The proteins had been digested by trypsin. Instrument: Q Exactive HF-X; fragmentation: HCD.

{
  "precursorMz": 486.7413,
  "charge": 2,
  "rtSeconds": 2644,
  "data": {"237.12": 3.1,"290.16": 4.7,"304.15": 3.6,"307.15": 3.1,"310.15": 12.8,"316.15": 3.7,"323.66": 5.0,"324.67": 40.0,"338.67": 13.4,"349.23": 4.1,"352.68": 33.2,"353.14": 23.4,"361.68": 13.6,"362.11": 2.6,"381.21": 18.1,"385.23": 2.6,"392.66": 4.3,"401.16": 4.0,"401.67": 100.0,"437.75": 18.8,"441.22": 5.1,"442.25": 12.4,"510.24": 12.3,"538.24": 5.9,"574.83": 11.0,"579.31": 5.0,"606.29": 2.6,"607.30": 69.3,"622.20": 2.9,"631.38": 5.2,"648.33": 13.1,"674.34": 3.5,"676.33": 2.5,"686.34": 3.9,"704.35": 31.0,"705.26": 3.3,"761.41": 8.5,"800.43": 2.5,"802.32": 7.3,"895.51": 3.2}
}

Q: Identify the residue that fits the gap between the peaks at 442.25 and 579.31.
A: The distance between the peaks is 137.06, which fits the residue mass of histidine (H), 137.06.

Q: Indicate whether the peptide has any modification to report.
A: Yes. The peptide carries the following: phosphorylation on S3 and a heavy SILAC label on R8.

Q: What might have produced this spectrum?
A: ILS[Phospho]HGGFR[Label:13C(6)] - near certain, 99%

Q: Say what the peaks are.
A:
| m/z | ion |
|---|---|
| 385.23 | y3 |
| 442.25 | y4 |
| 579.31 | y5 |
| 290.16 | y5++ |
| 648.33 | y6-H3PO4 |
| 324.67 | y6-H3PO4++ |
| 761.41 | y7-H3PO4 |
| 381.21 | y7-H3PO4++ |
| 437.75 | prec-H3PO4++ |

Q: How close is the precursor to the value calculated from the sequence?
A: Theory gives m/z 486.7415; the error is then -0.5 ppm.

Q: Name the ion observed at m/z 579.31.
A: It is y5 at m/z 579.31: the last 5 residues (HGGFR), charge 1+.

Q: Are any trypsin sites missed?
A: No.

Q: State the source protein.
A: Interleukin enhancer-binding factor 2 (ILF2, Q12905), residues 320 to 327.